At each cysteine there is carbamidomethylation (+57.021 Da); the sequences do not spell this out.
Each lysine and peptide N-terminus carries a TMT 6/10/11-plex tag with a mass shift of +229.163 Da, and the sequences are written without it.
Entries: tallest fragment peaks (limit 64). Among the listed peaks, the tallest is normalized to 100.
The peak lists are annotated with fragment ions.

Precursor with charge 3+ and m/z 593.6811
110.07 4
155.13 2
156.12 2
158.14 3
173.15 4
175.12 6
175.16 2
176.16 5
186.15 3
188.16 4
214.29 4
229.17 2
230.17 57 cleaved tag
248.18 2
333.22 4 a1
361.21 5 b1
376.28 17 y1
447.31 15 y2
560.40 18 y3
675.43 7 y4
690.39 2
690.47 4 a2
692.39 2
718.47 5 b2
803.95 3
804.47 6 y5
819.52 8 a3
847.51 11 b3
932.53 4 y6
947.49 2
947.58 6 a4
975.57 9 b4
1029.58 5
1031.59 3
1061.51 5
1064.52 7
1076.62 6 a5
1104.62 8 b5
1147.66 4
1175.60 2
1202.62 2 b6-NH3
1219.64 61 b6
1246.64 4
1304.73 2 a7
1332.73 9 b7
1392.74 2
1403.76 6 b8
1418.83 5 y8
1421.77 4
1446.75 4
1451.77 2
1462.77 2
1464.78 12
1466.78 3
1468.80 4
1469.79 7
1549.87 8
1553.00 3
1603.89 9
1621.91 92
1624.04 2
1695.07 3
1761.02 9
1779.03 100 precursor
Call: MKEQEDLAK - 99%
Mods: only the fixed ones
Calculated mass: 1778.0217 Da
Mass error: -0.1 ppm
Share of listed intensity explained: 60%
Source protein: ADP-ribosylation factor GTPase-activating protein 3 (ARFGAP3, Q9NP61)
Position in protein: 255-263
Measured neutral mass: 1778.021 Da
Order not shown by the fragments: none

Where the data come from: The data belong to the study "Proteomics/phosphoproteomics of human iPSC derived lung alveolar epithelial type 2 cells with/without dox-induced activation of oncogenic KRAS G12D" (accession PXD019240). Taxonomy: Homo sapiens. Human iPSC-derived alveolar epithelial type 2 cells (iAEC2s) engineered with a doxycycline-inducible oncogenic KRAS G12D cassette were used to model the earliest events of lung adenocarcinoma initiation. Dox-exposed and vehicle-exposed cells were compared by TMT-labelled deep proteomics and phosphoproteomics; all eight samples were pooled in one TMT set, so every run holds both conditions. Sample conditions: strain: iPSC line with NKX2-1 GFP and SFTPC tdTomato reporters; material: iPSC-derived alveolar epithelial type 2 cells; genotype: doxycycline-inducible KRAS G12D in AAVS1; extract: whole proteome; tmt mix: doxycycline vs vehicle. The peptides result from digestion with trypsin. MS/MS acquired on Q Exactive HF-X. The software merged each recognised isotope cluster into one peak at charge 1.